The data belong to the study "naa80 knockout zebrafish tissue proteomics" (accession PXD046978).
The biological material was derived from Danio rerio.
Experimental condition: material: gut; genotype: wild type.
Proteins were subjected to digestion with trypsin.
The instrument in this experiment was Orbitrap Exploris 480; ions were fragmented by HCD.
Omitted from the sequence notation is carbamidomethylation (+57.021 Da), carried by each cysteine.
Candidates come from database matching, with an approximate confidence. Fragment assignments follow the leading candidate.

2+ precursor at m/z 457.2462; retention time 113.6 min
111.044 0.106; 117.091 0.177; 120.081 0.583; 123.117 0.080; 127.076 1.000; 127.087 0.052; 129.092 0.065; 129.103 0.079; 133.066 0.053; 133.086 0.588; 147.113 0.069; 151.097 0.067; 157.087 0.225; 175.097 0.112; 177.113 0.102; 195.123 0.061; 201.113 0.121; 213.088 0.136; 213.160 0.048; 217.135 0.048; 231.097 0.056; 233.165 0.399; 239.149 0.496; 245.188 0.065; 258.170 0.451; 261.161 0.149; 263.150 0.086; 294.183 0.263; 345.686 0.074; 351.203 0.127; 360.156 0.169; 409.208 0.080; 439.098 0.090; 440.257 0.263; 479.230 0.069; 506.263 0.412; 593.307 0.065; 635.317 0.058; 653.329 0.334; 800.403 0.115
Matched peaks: 147.113 = y1 +K, 294.183 = y2 +F, 409.208 = y3 +D, 506.263 = y4 +P, 653.329 = y5 +F, 800.403 = y6 +F, 261.161 = b2 +LF, 129.103 = y1-H2O, 635.317 = y5-H2O, 233.165 = a2, 360.156 = int(FPD), 120.081 = imm F
Sequence: LFFPDFK (99%)
Mods: none
Mass error: +3.6 ppm
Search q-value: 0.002
Protein match: Uncharacterized protein LOC563398 (tm4sf21b, A9UL52)
Residues: 28-34
Specificity: one end was not made by the enzyme